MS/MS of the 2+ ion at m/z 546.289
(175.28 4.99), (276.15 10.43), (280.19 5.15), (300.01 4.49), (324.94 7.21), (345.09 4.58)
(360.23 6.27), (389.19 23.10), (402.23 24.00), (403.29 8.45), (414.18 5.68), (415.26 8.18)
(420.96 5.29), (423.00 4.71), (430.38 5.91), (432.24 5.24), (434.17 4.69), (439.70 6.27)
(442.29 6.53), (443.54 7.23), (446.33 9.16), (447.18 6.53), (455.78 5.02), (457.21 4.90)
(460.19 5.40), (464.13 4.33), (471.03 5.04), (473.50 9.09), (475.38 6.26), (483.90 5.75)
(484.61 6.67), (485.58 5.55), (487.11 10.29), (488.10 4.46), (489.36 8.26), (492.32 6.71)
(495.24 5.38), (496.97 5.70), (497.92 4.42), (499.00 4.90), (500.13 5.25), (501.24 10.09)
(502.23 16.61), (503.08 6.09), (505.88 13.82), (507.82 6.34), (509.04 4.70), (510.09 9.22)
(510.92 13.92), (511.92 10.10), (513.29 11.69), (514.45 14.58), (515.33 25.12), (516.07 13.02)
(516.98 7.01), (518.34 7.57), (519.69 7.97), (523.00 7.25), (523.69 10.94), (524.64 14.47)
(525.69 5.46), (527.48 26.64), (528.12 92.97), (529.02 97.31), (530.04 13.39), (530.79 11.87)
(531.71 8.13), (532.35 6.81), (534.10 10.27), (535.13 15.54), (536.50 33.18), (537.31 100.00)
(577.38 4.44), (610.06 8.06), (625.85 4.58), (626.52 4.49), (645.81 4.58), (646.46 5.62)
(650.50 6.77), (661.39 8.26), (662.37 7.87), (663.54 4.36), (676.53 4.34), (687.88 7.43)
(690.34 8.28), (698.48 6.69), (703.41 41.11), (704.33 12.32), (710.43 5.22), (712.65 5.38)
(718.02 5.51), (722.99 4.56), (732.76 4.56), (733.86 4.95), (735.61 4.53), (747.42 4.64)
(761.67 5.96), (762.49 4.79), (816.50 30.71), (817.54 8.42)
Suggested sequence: M(+15.99)QLGMIGLGR
Estimated probability: 50%
Other contenders: M(+15.99)QIGMIGLGR (50%)
Explained peaks under the best match:
mz,ion
402.23,y4
515.33,y5 +I
646.46,y6 +M
703.41,y7 +G
816.50,y8 +L
276.15,b2 +M(+15.99)Q
389.19,b3 +L
446.33,b4 +G
690.34,b6 +MI
747.42,b7 +G
537.31,prec-H2O++
403.29,y4 isotope
704.33,y7 isotope
817.54,y8 isotope

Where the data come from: The sample: organism: uncultivated soil bacteria; material: soil (bacterial protein); setting: grassland soil, untreated control area, 5-10 cm depth. The sample was digested using trypsin. MS used: LTQ Orbitrap. MS2 resolution: low (0.5 m/z tolerance).